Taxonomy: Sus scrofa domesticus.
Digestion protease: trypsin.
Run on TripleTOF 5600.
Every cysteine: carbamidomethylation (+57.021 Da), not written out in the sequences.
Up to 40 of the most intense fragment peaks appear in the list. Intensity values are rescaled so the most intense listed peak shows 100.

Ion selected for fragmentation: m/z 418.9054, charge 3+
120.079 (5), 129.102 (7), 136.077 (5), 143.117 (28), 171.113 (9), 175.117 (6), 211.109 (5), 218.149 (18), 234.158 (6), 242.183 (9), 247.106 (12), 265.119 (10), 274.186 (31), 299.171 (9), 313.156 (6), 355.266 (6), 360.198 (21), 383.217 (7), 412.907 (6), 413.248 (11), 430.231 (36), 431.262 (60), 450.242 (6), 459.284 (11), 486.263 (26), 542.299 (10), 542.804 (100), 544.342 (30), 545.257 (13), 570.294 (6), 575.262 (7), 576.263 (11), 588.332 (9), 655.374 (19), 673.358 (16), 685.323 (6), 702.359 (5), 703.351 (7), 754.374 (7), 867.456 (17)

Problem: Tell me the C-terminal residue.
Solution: The residue is lysine (K).

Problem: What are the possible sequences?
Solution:
1. GIINAIKDPDAK [firm, 99%]

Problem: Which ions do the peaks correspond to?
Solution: y2 (218.149), y4 (430.231), y5 (545.257), y6 (673.358), y9^2 (486.263), y10^2 (542.804), b2 (171.113), b8^2 (413.248), y1-18 (129.102), a2 (143.117), precursor-18^3 (412.907), int INA (299.171)

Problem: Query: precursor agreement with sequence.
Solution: The calculated value is m/z 418.9066, and the resulting error is -2.8 ppm.

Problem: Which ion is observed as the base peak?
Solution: The peak at m/z 542.804 comes from y10^2, that is, the last 10 residues (INAIKDPDAK), charge 2+.